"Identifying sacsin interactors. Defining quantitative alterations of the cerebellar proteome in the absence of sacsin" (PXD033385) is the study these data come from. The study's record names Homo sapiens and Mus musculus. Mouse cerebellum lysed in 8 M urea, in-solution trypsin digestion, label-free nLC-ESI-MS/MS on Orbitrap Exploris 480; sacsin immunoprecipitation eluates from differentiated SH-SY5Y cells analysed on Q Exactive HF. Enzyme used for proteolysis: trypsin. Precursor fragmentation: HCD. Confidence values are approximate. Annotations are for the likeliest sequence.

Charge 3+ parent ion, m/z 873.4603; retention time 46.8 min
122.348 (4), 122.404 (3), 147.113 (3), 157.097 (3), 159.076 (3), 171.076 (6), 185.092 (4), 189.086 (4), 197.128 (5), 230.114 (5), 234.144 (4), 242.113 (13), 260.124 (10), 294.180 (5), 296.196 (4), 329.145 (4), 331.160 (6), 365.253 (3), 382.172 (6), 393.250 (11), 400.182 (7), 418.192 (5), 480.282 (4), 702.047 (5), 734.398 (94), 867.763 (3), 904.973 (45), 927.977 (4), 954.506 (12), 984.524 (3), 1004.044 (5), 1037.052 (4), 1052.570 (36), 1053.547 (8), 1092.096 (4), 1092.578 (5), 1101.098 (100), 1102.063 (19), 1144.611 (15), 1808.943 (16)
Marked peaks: 147.11 -> y1, 234.14 -> y2, 1808.94 -> y16, 904.97 -> y16++, 954.51 -> y17++, 1004.04 -> y18++, 1052.57 -> y19++, 1101.10 -> y20++, 1144.61 -> y21++, 189.09 -> b2, 260.12 -> b3, 331.16 -> b4, 418.19 -> b5, 1092.10 -> y20-H2O++, 1092.58 -> y20-NH3++, 171.08 -> b2-H2O, 242.11 -> b3-H2O, 400.18 -> b5-H2O, 157.10 -> internal-SP-CO, 159.08 -> internal-SA, 185.09 -> internal-SP, 197.13 -> internal-PV, 230.11 -> internal-SAA, 294.18 -> internal-PPV, 296.20 -> internal-PVV, 329.15 -> internal-AEQ, 393.25 -> internal-PPVV, 480.28 -> internal-PVVPS
Best candidate: TSAASPPVVPSAEQPRPIVEEELSK, 0.90
Mass error: -0.3 ppm
Share of listed intensity explained: 69%
Cleavages seen: 10 of 24
Taxon: Mus musculus
Order not shown by the fragments: T1-S2, P10-L23